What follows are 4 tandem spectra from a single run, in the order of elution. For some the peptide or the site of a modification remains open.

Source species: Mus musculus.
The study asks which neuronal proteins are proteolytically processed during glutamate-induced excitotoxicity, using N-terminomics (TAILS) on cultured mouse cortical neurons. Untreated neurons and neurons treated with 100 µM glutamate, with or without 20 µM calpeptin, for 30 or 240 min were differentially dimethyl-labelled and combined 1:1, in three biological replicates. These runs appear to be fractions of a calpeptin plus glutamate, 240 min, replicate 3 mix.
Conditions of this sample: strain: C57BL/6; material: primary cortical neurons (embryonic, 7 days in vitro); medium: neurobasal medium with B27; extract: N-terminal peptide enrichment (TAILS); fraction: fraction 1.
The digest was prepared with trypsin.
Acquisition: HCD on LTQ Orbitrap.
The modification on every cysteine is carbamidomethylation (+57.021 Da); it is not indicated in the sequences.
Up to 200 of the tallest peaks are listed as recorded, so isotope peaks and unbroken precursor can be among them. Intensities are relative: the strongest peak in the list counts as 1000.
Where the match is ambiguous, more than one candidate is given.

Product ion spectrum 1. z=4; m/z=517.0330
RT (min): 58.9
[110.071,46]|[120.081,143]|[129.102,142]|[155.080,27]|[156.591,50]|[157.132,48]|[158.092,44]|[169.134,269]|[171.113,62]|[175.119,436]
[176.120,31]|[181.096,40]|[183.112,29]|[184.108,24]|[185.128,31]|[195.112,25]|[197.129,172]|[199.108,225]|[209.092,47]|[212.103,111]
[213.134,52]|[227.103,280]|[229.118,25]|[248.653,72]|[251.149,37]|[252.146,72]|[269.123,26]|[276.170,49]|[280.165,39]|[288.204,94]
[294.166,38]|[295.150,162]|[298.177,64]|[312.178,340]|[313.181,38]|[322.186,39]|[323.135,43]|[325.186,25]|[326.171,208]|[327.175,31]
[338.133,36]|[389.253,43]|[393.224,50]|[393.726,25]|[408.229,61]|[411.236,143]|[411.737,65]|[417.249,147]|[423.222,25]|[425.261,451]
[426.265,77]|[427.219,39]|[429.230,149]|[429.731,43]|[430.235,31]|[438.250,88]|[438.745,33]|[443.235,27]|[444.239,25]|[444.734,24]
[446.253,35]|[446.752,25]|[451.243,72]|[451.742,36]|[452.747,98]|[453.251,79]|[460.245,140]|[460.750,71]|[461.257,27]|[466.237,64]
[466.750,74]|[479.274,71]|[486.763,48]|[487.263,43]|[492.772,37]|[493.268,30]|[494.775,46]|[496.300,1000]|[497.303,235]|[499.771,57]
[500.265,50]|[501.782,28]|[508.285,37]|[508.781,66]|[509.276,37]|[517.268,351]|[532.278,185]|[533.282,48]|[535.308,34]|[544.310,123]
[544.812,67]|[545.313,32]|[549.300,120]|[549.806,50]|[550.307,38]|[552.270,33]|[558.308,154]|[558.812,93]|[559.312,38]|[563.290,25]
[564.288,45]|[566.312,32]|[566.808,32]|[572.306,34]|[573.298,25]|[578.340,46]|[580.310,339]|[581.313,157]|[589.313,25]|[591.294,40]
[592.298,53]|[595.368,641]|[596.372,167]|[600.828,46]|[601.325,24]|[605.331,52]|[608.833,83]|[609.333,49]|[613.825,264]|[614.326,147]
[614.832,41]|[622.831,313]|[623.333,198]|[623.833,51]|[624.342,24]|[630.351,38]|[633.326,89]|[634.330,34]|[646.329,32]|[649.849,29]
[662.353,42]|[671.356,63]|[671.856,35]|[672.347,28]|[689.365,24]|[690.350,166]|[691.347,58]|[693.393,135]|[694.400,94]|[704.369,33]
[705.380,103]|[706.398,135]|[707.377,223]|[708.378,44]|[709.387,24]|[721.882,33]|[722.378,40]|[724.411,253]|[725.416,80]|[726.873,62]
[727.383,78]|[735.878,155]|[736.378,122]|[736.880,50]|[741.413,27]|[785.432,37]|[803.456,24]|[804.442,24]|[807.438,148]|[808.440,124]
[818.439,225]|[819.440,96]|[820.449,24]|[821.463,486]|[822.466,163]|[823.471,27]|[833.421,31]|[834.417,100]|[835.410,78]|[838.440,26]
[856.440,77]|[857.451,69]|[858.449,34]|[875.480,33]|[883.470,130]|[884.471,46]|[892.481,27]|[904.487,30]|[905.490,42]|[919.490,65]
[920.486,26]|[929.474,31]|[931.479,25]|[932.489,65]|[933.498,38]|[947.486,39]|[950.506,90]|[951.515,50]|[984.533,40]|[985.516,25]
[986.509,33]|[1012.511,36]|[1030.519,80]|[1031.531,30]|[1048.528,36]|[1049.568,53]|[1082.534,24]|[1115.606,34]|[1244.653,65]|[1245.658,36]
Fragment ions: no ion series assigned
Best candidate: no confident match

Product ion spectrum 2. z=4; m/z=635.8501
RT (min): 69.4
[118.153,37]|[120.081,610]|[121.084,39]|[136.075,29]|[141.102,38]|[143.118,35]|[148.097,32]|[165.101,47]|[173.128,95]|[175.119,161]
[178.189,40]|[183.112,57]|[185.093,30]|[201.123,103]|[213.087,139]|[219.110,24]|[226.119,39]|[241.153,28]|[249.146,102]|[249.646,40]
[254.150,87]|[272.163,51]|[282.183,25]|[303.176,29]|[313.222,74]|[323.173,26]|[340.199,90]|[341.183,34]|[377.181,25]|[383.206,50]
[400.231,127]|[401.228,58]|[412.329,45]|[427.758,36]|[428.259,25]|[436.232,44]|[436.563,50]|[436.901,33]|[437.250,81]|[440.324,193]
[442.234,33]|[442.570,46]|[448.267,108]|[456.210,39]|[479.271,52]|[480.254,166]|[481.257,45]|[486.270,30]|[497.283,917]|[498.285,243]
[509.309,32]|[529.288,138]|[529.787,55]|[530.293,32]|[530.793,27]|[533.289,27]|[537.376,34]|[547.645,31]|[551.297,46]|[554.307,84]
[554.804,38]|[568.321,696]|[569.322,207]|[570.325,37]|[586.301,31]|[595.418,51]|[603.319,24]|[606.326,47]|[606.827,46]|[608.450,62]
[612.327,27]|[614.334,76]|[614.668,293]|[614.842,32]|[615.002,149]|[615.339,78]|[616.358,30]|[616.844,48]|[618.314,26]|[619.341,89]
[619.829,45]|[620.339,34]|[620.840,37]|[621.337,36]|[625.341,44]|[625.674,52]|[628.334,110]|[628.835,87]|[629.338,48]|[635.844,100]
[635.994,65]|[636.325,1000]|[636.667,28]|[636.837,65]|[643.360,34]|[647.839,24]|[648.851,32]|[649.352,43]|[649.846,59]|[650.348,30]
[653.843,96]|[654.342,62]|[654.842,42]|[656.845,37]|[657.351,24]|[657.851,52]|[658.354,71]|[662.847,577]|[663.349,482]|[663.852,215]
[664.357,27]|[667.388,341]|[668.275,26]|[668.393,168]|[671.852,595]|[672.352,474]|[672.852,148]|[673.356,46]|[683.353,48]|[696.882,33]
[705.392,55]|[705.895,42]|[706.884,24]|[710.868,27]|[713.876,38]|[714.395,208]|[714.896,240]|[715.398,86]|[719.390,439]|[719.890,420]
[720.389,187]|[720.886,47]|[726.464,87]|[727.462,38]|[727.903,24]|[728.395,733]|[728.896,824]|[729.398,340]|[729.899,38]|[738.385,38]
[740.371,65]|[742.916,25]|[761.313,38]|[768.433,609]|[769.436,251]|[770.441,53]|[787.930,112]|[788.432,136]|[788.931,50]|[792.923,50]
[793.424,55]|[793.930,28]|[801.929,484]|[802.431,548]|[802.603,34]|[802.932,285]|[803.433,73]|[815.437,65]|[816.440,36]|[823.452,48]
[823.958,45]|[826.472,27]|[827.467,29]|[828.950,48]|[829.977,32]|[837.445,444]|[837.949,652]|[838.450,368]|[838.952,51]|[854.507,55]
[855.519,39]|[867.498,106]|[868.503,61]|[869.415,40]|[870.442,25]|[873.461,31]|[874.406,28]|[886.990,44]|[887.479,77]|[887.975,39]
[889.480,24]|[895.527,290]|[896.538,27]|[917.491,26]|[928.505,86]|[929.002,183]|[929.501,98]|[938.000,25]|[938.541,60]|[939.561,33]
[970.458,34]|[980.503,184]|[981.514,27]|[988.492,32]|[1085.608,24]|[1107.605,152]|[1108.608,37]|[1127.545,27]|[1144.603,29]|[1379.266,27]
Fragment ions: y1 (175.12) | y3 (303.18) | y4 (400.23) | y5 (497.28) | y5 2+ (249.15) | y6 (568.32) | y7 (667.39) | y8 (768.43) | y9 (867.50) | y10 (938.54) | y11 (1085.61) | y13 2+ (643.36) | b9 (826.47) | b12 2+ (529.29) | b14 2+ (628.33) | b15 2+ (671.85) | b16 2+ (728.40) | b17 2+ (801.93) | b18 2+ (837.45) | b19 2+ (886.99) | b20 3+ (625.34) | b21 3+ (658.35) | b23 3+ (714.40) | y4-NH3 (383.21) | y5-NH3 (480.25) | y6-NH3 (551.30) | b14-H2O 2+ (619.34) | b14-NH3 2+ (619.83) | b15-H2O 2+ (662.85) | b16-H2O 2+ (719.39) | b17-H2O 2+ (792.92) | b17-NH3 2+ (793.42) | b20-H2O 2+ (928.51) | b20-NH3 2+ (929.00) | internal-SL-CO (173.13) | internal-SL-H2O (183.11) | internal-SL (201.12) | internal-PGA (226.12) | internal-AVT-H2O (254.15) | internal-AVT (272.16) | internal-APPG (323.17) | immonium F (120.08) | immonium F 13C (121.08) | y5 2+ 13C (249.65) | y5-NH3 13C (481.26) | y5 13C (498.29) | b12 2+ 13C (529.79) | b12 2+ 13C2 (530.29) | b12 2+ 13C3 (530.79) | y6 13C (569.32) | y6 13C2 (570.33) | b20 3+ 13C (625.67) | b14 2+ 13C (628.84) | b14 2+ 13C2 (629.34) | b15-H2O 2+ 13C (663.35) | b15-H2O 2+ 13C2 (663.85) | b15-H2O 2+ 13C3 (664.36) | y7 13C (668.39) | b15 2+ 13C (672.35) | b15 2+ 13C2 (672.85) | b15 2+ 13C3 (673.36) | b16-H2O 2+ 13C (719.89) | b16-H2O 2+ 13C2 (720.39) | b16-H2O 2+ 13C3 (720.89) | b16 2+ 13C (728.90) | b16 2+ 13C2 (729.40) | b16 2+ 13C3 (729.90) | y8 13C (769.44) | y8 13C2 (770.44) | b17-NH3 2+ 13C (793.93) | b17 2+ 13C (802.43) | b17 2+ 13C2 (802.93) | b17 2+ 13C3 (803.43) | b18 2+ 13C (837.95) | b18 2+ 13C2 (838.45) | b18 2+ 13C3 (838.95) | y9 13C (868.50) | b20-NH3 2+ 13C (929.50)
Best candidate: GAGK[+28.0313]EAAGK[+28.0313]SSGPTSLFAVTVAPPGAR
Estimated probability: 35%

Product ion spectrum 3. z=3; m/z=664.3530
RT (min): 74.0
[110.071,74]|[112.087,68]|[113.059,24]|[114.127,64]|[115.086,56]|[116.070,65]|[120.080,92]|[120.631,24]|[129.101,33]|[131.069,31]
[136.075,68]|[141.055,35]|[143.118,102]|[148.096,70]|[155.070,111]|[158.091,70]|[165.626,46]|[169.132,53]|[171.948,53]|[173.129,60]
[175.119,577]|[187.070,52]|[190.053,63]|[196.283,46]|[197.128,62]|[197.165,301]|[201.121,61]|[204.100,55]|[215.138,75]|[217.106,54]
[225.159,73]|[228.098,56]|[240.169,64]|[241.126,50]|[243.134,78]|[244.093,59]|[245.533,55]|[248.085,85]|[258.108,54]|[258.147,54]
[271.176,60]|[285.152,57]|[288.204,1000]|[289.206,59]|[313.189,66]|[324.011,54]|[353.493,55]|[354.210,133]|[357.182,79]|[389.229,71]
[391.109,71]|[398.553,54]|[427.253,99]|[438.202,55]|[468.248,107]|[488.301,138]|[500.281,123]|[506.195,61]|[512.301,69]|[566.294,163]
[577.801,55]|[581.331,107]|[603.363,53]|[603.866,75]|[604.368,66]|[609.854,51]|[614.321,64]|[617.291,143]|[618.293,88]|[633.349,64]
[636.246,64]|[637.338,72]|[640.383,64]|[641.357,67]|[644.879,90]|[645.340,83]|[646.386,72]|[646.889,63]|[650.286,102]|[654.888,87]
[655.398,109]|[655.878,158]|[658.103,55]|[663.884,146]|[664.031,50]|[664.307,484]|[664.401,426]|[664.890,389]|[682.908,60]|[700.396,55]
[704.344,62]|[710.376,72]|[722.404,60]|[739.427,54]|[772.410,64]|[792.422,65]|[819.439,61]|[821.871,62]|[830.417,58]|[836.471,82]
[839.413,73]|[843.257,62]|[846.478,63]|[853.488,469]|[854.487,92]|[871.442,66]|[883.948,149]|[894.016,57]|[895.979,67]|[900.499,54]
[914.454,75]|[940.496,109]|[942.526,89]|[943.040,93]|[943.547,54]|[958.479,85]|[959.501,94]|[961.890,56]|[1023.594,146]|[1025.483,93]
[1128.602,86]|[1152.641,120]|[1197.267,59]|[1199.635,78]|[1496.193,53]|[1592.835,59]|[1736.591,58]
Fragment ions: no ion series assigned
Best candidate: unidentified

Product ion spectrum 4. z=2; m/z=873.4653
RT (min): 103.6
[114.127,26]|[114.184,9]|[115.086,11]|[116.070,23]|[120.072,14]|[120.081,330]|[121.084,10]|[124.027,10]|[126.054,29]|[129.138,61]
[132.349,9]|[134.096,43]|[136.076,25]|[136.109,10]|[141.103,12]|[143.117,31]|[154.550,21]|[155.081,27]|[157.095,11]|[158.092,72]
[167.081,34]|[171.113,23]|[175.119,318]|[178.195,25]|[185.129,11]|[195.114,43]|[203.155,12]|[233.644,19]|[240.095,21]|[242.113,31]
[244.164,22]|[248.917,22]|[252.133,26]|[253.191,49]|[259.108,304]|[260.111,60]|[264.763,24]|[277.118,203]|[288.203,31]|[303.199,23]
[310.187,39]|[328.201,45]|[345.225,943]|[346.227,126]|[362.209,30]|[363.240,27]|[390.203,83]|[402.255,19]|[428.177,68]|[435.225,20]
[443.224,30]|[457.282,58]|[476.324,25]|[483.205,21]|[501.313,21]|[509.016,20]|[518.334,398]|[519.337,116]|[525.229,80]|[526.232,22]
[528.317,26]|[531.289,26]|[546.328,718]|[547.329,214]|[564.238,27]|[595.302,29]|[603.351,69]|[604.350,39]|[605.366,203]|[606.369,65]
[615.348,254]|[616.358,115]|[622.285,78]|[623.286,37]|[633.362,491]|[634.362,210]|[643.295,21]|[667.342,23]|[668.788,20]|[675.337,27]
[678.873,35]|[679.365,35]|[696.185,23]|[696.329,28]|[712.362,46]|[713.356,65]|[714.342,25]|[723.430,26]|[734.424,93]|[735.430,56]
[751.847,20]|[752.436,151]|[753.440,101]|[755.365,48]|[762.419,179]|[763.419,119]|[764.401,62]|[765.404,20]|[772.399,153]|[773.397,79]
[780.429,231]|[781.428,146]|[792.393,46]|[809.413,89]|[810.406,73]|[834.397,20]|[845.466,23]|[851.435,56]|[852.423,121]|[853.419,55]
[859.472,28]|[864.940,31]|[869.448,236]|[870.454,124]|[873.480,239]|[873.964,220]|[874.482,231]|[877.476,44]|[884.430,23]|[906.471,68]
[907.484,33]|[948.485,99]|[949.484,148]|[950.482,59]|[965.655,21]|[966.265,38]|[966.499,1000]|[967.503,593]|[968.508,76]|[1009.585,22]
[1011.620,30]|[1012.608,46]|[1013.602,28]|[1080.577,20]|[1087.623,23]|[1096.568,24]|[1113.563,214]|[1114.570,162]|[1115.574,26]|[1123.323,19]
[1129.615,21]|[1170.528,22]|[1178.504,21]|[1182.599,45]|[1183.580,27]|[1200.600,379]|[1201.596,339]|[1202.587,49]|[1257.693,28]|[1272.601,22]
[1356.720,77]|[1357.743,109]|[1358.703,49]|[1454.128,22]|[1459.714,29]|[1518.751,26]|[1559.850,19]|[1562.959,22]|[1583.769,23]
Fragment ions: y1 (175.12) | y2 (288.20) | y3 (345.23) | y5 (531.29) | y7 (675.34) | y8 (772.40) | y9 (869.45) | y9 2+ (435.23) | y10 (966.50) | y11 (1113.56) | y12 (1200.60) | b4 (546.33) | b5 (633.36) | b6 (780.43) | b7 (877.48) | y1-NH3 (158.09) | y3-NH3 (328.20) | y4-NH3 (443.22) | y8-NH3 (755.37) | y9-H2O (851.44) | y9-NH3 (852.42) | y10-H2O (948.49) | y12-H2O (1182.60) | y12-NH3 (1183.58) | b4-H2O (528.32) | b5-H2O (615.35) | b6-H2O (762.42) | b7-H2O (859.47) | a4 (518.33) | a5 (605.37) | a6 (752.44) | internal-GL-CO (143.12) | internal-PG (155.08) | internal-GL (171.11) | internal-PP (195.11) | internal-PGS (242.11) | internal-PPG (252.13) | internal-PGSAD (428.18) | internal-PPGSAD (525.23) | immonium F (120.08) | immonium F 13C (121.08) | y3 13C (346.23) | a4 13C (519.34) | internal-PPGSAD 13C (526.23) | b4 13C (547.33) | a5 13C (606.37) | b5 13C (634.36) | a6 13C (753.44) | b6-H2O 13C (763.42) | y8 13C (773.40) | b6 13C (781.43) | y9-NH3 13C (853.42) | y9 13C (870.45) | y10 13C (967.50) | y10 13C2 (968.51) | y11 13C (1114.57) | y11 13C2 (1115.57) | y12 13C (1201.60)
Best candidate: SFLK[+70.0419]SFPPPGSADGLR
Estimated probability: 90%